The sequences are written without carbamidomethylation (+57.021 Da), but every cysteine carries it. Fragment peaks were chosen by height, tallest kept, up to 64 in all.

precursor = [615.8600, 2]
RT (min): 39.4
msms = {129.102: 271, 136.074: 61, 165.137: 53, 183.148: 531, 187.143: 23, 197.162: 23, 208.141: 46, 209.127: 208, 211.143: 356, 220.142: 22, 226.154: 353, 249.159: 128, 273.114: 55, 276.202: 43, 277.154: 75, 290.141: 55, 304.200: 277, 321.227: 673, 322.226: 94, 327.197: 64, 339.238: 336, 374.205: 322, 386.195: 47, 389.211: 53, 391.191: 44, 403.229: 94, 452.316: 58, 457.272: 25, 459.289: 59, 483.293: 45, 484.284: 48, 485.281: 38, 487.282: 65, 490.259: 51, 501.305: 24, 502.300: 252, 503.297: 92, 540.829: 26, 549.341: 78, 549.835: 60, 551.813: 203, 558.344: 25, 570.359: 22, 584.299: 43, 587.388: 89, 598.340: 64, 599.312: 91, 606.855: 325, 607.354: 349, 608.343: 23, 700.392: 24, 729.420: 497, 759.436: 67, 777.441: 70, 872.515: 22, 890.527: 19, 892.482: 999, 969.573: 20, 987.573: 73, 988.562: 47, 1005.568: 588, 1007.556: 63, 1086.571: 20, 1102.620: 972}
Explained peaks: [(136.074, "Y immonium"), (183.148, "int. PI-CO"), (208.141, "b2-H2O"), (209.127, "b2-NH3"), (211.143, "int. PI"), (226.154, "b2"), (249.159, "int. IY-CO"), (273.114, "y2-NH3"), (277.154, "int. IY"), (290.141, "y2"), (321.227, "b3-H2O"), (339.238, "b3"), (374.205, "int. PIY"), (403.229, "y3"), (484.284, "b4-H2O"), (502.300, "b4"), (540.829, "b9-NH3 2+"), (549.341, "b9 2+"), (551.813, "y9 2+"), (599.312, "y5-NH3"), (606.855, "prec-H2O 2+"), (607.354, "prec-NH3 2+"), (729.420, "b6"), (892.482, "y7"), (1005.568, "y8"), (1102.620, "y9")]
Plausible peptides:
* KPIYINVIRD (confidence 99%)
Chemical formula: C57H95N15O15 | Precursor error: -6.3 ppm | Protein: Heparan sulfate 2-O-sulfotransferase 1 (HS2ST1, Q7LGA3) | Observed mass: 1229.705 Da | Residues the ladder does not order: I5-N6

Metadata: Species: Homo sapiens. Fragmented using HCD.